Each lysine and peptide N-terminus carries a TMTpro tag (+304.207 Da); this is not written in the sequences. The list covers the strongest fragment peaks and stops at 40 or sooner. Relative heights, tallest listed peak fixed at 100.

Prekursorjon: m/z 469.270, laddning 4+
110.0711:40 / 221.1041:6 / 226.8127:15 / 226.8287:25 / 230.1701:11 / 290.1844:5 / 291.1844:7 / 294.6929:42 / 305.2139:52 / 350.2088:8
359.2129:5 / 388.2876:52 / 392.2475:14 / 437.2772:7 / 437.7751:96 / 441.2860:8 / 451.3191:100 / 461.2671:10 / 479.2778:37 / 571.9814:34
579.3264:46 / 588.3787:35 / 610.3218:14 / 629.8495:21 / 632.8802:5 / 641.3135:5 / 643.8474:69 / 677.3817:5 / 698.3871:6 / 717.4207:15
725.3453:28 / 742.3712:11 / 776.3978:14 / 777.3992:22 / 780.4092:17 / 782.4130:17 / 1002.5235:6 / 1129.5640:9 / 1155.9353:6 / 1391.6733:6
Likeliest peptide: SSMDKEHK
Confidence in the match: 0.99
Calculated monoisotopic mass: 1873.0549 Da; Bond coverage: 7 of 7; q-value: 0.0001; Protein: NAD kinase (nadK, Q6MII5); Position in protein: 4-11; Species: Bdellovibrio bacteriovorus; Order not shown by the fragments: none
Matched peaks:
110.0711:40 (H immonium) / 221.1041:6 (?) / 226.8127:15 (?) / 226.8287:25 (?) / 230.1701:11 (?) / 290.1844:5 (?) / 291.1844:7 (?) / 294.6929:42 (y2++) / 305.2139:52 (whole tag) / 350.2088:8 (y3-H2O++)
359.2129:5 (y3++) / 388.2876:52 (?) / 392.2475:14 (b1+) / 437.2772:7 (?) / 437.7751:96 (?) / 441.2860:8 (?) / 451.3191:100 (y1+) / 461.2671:10 (b2-H2O+) / 479.2778:37 (b2+) / 571.9814:34 (?)
579.3264:46 (b5++) / 588.3787:35 (y2+) / 610.3218:14 (b3+) / 629.8495:21 (?) / 632.8802:5 (y5++) / 641.3135:5 (?) / 643.8474:69 (b6++) / 677.3817:5 (int(DKE)) / 698.3871:6 (?) / 717.4207:15 (y3+)
725.3453:28 (b4+) / 742.3712:11 (?) / 776.3978:14 (?) / 777.3992:22 (?) / 780.4092:17 (?) / 782.4130:17 (?) / 1002.5235:6 (?) / 1129.5640:9 (?) / 1155.9353:6 (?) / 1391.6733:6 (?)

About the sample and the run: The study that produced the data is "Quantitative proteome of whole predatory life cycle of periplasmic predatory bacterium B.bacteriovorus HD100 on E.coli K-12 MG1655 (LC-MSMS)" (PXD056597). This sample is of Bdellovibrio bacteriovorus HD100 origin. Sample details: strain: HD100 and K-12 MG1655; material: cell pellet; genotype: wild type; medium: Ca/HEPES buffer. The proteins were cleaved with trypsin. Source instrument: Orbitrap Fusion Lumos.